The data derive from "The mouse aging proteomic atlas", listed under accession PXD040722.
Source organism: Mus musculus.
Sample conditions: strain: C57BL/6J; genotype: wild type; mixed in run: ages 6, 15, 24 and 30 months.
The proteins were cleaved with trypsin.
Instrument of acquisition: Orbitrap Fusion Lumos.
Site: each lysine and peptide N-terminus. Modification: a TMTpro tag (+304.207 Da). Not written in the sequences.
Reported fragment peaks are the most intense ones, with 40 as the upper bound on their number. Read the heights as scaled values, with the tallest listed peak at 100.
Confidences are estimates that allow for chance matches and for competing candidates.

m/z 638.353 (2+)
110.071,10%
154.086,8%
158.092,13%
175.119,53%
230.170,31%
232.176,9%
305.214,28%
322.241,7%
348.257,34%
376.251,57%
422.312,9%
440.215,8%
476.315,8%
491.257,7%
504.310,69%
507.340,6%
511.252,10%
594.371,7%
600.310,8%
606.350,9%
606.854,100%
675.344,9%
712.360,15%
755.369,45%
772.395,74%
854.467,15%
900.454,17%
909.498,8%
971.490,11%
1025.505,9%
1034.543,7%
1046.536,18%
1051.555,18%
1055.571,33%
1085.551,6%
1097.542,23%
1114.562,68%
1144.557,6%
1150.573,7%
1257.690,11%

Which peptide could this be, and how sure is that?
AQPPSSAASR [99%]

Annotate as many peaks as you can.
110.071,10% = none
154.086,8% = none
158.092,13% = y1-NH3
175.119,53% = y1
230.170,31% = none
232.176,9% = none
305.214,28% = cleaved tag
322.241,7% = none
348.257,34% = a1
376.251,57% = b1
422.312,9% = none
440.215,8% = internal PPSSA
476.315,8% = a2
491.257,7% = y5
504.310,69% = b2
507.340,6% = none
511.252,10% = internal PPSSAA
594.371,7% = none
600.310,8% = none
606.350,9% = none
606.854,100% = none
675.344,9% = y7
712.360,15% = none
755.369,45% = y8-NH3
772.395,74% = y8
854.467,15% = b6-H2O
900.454,17% = y9
909.498,8% = none
971.490,11% = none
1025.505,9% = none
1034.543,7% = none
1046.536,18% = none
1051.555,18% = none
1055.571,33% = none
1085.551,6% = none
1097.542,23% = none
1114.562,68% = none
1144.557,6% = none
1150.573,7% = none
1257.690,11% = none

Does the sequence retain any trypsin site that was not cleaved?
None present.

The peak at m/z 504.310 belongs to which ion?
m/z 504.310 is b2: the first 2 residues (AQ), charge 1+.

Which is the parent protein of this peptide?
Eukaryotic translation initiation factor 4 gamma 1 (Eif4g1, Q6NZJ6), residues 63 to 72.